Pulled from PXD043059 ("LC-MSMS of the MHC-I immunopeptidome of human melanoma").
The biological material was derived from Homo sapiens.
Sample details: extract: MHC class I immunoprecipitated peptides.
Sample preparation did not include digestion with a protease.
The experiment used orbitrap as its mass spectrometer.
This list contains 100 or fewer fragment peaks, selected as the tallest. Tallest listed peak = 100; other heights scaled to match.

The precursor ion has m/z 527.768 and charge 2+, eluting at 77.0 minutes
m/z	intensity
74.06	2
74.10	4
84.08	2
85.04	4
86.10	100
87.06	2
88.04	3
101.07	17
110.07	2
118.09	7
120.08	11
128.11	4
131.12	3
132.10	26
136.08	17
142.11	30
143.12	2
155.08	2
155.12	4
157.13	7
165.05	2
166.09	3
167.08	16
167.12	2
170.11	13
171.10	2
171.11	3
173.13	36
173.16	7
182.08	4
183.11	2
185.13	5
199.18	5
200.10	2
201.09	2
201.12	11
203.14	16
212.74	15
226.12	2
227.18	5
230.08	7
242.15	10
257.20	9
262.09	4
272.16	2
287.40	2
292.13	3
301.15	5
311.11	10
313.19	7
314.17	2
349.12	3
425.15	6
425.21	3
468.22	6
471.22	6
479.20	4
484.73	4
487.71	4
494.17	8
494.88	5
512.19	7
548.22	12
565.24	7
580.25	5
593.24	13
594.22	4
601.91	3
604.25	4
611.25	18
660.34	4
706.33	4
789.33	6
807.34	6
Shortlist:
1. YM(ox)NSVIQAL, probability 99%
Mods: oxidation on M2 | Calculated monoisotopic mass: 1053.5165 Da | Share of listed intensity explained: 45% | Protein: Ubiquitin carboxyl-terminal hydrolase 38 (USP38, Q8NB14) | Residues: 455-463 | Species: Homo sapiens | Precursor neutral mass: 1053.521 Da
Peaks accounted for: {"86.10": "imm(L/I)", "87.06": "imm(N)", "101.07": "imm(Q)", "132.10": "y1", "136.08": "imm(Y)", "185.13": "y2-H2O", "203.14": "y2", "301.15": "int NSV", "311.11": "b2", "313.19": "y3-H2O", "314.17": "y3-NH3", "349.12": "int M(ox)NS", "425.15": "b3", "494.17": "b4-H2O", "512.19": "b4", "593.24": "b5-H2O", "594.22": "b5-NH3", "611.25": "b5", "660.34": "b6-CH4SO", "706.33": "b6-H2O"}